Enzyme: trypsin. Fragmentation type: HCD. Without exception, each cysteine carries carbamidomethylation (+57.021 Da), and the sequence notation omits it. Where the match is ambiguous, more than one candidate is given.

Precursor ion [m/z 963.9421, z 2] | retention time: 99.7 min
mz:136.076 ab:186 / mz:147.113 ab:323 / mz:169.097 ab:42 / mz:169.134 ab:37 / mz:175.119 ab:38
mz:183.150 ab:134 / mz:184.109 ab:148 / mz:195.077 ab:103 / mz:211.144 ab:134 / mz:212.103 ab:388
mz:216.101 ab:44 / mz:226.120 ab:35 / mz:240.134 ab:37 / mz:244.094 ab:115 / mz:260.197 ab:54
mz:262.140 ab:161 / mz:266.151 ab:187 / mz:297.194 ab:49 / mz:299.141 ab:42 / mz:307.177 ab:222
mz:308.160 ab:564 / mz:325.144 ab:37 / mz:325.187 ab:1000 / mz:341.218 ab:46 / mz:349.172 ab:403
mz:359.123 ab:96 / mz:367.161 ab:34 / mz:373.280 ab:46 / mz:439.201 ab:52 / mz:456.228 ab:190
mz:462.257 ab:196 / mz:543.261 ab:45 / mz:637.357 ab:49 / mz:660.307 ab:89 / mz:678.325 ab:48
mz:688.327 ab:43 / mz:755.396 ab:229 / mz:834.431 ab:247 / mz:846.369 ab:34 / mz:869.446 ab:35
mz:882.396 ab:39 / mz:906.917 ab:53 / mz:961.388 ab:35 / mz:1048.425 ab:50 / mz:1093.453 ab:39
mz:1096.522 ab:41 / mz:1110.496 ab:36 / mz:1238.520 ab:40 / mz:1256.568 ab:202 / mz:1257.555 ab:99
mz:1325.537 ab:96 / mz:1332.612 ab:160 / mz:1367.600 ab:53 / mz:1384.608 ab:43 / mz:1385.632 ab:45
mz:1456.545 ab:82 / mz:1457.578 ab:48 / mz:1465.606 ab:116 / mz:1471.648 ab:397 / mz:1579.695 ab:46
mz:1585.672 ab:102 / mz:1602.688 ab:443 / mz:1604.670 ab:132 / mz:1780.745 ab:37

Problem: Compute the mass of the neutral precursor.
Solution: 1925.870 Da, obtained as 2 × (m/z − 1.00728).

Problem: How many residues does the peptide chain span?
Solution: 16 residues long.

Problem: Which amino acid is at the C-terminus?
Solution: K (lysine).

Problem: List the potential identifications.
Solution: NPIMSQCFDRSELSDK [very high]

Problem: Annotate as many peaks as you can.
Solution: 325.187 b3; 308.160 b3-NH3; 1602.688 y13; 349.172 y3; 1471.648 y12; 212.103 b2; 147.113 y1; 834.431 y7; 307.177 b3-H2O; 1256.568 y10; 462.257 y4; 456.228 b4; 262.140 y2; 184.109 a2; 211.144 PI internal; 183.150 PI-CO internal; 195.077 b2-NH3; 1585.672 y13-NH3; 1367.600 y11-NH3; 906.917 y15(2+); 439.201 b4-NH3; 297.194 a3; 678.325 y6; 543.261 b5; 1384.608 y11; 1096.522 y9; 1093.453 b9; 961.388 b8-NH3

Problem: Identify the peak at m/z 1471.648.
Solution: m/z 1471.648 = y12; the last 12 residues (SQCFDRSELSDK), charge 1+.

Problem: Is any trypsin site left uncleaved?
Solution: 1 altogether: after R10.

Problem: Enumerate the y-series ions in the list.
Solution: y1, y2, y3, y4, y6, y7, y9, y10, y11, y12, y13 and y15.